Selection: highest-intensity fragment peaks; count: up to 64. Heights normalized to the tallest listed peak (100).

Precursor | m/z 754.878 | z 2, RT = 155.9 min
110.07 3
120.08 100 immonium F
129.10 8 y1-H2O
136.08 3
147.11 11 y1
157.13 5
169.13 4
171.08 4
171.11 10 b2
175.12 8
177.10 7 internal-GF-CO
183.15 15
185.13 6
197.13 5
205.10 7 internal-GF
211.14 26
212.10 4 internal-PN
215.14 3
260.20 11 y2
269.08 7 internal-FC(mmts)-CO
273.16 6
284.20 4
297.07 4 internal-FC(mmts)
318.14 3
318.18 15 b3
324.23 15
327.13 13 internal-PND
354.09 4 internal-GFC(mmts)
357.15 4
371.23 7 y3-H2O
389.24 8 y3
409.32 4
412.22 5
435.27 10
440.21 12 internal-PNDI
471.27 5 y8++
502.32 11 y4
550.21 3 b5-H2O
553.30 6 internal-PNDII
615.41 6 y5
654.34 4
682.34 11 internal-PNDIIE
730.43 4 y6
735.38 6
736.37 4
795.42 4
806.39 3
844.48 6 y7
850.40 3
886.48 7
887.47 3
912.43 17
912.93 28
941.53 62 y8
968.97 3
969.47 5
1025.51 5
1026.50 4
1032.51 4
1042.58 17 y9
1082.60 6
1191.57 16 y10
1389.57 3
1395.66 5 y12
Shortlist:
  LGFC(mmts)TPNDIIELK (0.99)
Elemental formula: C67H109N15O20S2 | Monoisotopic mass: 1507.7415 Da | Share of listed intensity explained: 61% | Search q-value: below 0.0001 | Protein: ATP-dependent RNA helicase DOB1 (MTR4, P47047) | Residues: 892-904 | Species: Saccharomyces cerevisiae | Neutral mass: 1507.741 Da | Order not shown by the fragments: none

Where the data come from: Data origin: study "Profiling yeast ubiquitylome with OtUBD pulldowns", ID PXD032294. Organism(s): Saccharomyces cerevisiae. Enzyme used for proteolysis: trypsin. MS instrument: Q Exactive.